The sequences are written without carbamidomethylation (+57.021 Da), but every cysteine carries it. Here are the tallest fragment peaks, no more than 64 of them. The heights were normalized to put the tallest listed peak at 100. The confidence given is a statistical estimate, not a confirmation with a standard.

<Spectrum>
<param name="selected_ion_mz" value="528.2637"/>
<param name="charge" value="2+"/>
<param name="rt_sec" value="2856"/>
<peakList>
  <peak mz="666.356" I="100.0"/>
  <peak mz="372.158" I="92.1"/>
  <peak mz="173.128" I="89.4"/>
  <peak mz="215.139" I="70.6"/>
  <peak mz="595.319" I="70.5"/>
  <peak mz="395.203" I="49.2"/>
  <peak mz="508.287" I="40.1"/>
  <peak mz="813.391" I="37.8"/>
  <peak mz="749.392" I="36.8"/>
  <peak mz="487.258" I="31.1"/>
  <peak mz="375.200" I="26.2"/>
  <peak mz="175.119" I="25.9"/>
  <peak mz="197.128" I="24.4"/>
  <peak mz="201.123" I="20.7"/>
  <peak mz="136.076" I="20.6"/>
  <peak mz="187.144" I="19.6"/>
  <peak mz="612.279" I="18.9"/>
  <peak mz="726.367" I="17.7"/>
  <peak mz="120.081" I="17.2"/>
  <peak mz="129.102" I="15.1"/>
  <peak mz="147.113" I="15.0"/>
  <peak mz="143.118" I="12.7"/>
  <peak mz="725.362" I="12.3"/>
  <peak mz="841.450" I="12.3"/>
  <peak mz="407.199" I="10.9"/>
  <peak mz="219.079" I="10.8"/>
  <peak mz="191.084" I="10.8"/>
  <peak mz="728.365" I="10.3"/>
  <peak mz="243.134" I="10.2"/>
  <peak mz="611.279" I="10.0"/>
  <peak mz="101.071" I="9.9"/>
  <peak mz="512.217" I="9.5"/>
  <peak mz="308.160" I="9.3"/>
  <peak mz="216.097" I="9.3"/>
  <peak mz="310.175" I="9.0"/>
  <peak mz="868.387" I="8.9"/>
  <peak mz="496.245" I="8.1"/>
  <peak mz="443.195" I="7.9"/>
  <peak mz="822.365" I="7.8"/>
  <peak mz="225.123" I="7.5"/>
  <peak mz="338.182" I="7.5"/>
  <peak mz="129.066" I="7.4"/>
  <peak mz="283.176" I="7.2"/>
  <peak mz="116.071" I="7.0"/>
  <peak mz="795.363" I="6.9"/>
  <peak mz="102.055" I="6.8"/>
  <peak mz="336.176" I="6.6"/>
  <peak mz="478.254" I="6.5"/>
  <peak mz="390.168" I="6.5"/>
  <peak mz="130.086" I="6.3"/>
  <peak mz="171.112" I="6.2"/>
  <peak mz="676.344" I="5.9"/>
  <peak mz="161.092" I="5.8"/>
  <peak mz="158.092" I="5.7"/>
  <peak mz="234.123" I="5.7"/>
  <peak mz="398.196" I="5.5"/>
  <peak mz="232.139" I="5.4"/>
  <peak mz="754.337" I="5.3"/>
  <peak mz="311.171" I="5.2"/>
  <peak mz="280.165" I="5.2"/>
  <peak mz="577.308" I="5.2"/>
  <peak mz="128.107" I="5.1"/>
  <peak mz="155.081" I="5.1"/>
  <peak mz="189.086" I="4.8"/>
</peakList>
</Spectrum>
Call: EIM[Oxidation]ASLGYR
Conf.: 99%
PTMs: oxidation on M3 | Theoretical neutral mass: 1054.5117 Da | Mass error: +1.1 ppm | Bonds covered: 7 of 8 | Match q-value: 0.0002 | Observed mass: 1054.513 Da
Fragment annotation: 102.055 a1, 136.076 imm Y, 143.118 int LG-28, 158.092 y1-17, 171.112 int LG, 173.128 int SL-28, 175.119 y1, 191.084 int M[Oxidation]A-28, 201.123 int SL, 215.139 a2, 219.079 int M[Oxidation]A, 225.123 b2-18, 243.134 b2, 338.182 y2, 372.158 b3-18, 375.200 y7-64^2, 390.168 b3, 395.203 y3, 398.196 y7-18^2, 407.199 y7^2, 443.195 b4-18, 508.287 y4, 577.308 y5-18, 595.319 y5, 666.356 y6, 749.392 y7-64, 813.391 y7

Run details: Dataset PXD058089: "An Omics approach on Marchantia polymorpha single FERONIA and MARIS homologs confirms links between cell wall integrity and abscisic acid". Biological source: Marchantia polymorpha. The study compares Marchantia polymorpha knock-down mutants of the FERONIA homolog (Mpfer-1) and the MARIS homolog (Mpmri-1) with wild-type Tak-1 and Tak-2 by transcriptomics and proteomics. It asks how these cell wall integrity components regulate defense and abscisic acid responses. Sample details: run type: fraction series; material: thallus with rhizoids; pooled conditions: Tak-1, Tak-2, Mpfer-1, Mpmri-1; extract: strong cation exchange fractionation; fraction: SCX fraction 7. The digestion used trypsin. Instrument and fragmentation method: Q Exactive Plus, HCD.